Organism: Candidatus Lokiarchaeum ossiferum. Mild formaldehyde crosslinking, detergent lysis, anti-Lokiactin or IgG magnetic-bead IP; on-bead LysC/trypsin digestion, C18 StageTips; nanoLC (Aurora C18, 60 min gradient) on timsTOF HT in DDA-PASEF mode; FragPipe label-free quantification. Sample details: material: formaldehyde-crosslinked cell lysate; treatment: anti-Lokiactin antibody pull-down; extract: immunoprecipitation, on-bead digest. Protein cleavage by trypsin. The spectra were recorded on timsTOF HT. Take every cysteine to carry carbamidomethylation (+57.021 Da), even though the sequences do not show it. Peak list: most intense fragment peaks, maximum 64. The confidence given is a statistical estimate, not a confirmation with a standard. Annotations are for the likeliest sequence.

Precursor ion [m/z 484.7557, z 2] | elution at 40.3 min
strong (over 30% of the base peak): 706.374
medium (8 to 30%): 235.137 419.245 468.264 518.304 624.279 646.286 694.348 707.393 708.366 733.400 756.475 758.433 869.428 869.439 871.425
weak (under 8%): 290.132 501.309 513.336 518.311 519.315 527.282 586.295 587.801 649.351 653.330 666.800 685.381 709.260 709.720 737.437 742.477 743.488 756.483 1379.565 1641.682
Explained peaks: 419.245 is y3 +IMR, 518.311 is y4 +V, 649.351 is y5 +M, 706.374 is y6 +G, 869.439 is y7 +Y
Proposed sequence: VYGMVIMR, 99%
Modified residues: none
Formula: C43H73N11O10S2
Theoretical neutral mass: 967.4983 Da
Mass error: -1.5 ppm
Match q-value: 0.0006
Protein: Transcription regulator TrmB N-terminal domain-containing protein (NEF87_000448, A0ABY6HLH3)
Protein's organism: Candidatus Lokiarchaeum
Precursor neutral mass: 967.497 Da